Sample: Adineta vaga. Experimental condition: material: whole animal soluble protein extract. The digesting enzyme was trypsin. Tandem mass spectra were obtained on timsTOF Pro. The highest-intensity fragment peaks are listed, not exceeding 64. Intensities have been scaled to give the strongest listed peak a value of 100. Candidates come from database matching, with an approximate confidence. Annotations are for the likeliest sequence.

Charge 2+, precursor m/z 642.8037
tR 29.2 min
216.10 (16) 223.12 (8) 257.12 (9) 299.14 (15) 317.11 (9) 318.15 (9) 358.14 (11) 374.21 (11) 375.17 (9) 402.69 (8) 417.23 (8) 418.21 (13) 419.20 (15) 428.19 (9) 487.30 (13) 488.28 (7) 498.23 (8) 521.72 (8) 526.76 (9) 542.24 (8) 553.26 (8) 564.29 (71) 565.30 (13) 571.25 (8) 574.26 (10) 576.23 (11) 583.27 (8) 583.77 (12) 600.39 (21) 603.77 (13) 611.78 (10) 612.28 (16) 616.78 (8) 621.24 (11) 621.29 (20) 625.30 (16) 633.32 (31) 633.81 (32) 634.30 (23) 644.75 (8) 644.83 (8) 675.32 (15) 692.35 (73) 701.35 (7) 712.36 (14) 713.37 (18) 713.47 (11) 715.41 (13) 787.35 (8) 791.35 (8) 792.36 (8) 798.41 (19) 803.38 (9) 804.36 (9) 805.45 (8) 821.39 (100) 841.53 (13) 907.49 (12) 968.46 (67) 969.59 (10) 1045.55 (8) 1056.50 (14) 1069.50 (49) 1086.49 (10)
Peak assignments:
564.29 → y(4)
692.35 → y(5)
821.39 → y(6)
968.46 → y(7)
1069.50 → y(8)
216.10 → b(2)
675.32 → y(5)-NH3
803.38 → y(6)-H2O
804.36 → y(6)-NH3
402.69 → y(6)-NH3 2+
583.27 → y(9)-H2O 2+
299.14 → b(3)-H2O
576.23 → b(5)-NH3
583.77 → y(9)-H2O 2+ 13C
Leading candidate: TNTFEQFNQR (almost certain, 99%)
Modifications: none; Monoisotopic mass: 1283.5895 Da; Mass error: +2.6 ppm; Share of listed intensity explained: 44%; Bonds covered: 5 of 9; Observed mass: 1283.593 Da; Order not shown by the fragments: T1-N2, F7-R10